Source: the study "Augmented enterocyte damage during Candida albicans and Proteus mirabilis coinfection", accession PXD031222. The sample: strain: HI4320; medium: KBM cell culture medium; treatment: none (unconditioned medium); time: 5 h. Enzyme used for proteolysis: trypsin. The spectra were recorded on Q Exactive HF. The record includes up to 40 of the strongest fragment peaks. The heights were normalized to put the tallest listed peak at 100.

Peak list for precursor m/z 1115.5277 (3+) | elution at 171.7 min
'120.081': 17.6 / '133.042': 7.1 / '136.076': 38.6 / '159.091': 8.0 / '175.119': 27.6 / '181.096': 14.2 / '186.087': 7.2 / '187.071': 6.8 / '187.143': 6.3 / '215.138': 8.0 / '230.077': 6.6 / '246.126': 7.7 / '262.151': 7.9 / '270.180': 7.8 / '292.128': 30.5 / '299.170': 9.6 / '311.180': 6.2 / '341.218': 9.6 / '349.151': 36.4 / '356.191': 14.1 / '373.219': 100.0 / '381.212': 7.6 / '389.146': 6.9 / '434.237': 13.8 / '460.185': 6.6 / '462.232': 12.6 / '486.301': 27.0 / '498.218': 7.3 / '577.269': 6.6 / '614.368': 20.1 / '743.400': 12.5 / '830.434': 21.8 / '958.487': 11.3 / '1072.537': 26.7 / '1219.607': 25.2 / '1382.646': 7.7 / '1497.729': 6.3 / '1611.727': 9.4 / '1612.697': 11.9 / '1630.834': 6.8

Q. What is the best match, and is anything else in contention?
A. YQGIVALDGETIEAC[Carbamidomethyl]IDNYFNQSEQLPTR
Est. probability: 0.99

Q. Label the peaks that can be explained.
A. y1 175.119, y3 373.219, y4 486.301, y5 614.368, y6 743.400, y7 830.434, y8 958.487, y9 1072.537, y10 1219.607, y11 1382.646, y13 1611.727, b2 292.128, b3 349.151, b4 462.232, y3-NH3 356.191, y5-NH3++ 299.170, a4 434.237, QG internal 186.087, GE internal 187.071, TI-CO internal 187.143, TI internal 215.138, DN internal 230.077, GIV internal 270.180, GIVA internal 341.218, C[Carbamidomethyl]ID internal 389.146, AC[Carbamidomethyl]ID internal 460.185, F immonium 120.081, C(cam) immonium 133.042, Y immonium 136.076

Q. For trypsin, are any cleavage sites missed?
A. Zero.

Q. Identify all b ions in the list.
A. b2, b3 and b4.

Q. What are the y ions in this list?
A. y1, y3, y4, y5, y6, y7, y8, y9, y10, y11 and y13.